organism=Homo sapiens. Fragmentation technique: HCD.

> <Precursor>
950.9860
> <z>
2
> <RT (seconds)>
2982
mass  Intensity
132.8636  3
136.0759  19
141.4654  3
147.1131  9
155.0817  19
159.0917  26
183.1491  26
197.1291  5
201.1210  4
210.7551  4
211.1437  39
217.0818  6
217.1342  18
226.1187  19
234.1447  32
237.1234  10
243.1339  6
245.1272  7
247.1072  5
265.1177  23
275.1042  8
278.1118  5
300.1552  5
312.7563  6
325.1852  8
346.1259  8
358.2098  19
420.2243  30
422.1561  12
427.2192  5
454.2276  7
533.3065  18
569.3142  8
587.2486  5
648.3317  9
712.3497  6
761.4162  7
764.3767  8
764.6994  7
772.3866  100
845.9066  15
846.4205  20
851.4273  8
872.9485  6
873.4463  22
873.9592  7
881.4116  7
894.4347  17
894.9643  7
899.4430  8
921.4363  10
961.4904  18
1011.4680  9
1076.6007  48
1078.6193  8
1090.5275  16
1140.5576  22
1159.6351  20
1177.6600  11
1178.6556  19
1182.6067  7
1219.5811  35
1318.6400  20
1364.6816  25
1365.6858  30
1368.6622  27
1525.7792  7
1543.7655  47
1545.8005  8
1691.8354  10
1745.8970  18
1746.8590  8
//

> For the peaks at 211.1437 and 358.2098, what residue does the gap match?
The difference is 147.0661, which corresponds to phenylalanine (F), residue mass 147.0684.

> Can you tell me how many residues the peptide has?
It contains 16 residues.

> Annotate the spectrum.
147.11  y1 +K
234.14  y2 +S
420.22  y3 +W
533.31  y4 +L
648.33  y5 +D
761.42  y6 +L
961.49  y8 +AE
1090.53  y9 +E
1219.58  y10 +E
1318.64  y11 +V
1543.77  y13 +PQ
772.39  y13(2+)
845.91  y14(2+) +F
894.43  y15(2+) +P
211.14  b2 +IP
358.21  b3 +F
1140.56  b10
1368.66  b12 +LD
873.45  y7-NH3
1525.78  y13-H2O
183.15  a2
217.13  int. PF-CO
226.12  int. PQ
243.13  int. EL
245.13  int. PF
325.19  int. PQV
454.23  int. PQVE
159.09  W immonium

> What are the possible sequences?
IPFPQVEEAELDLWSK
Match probability: 99%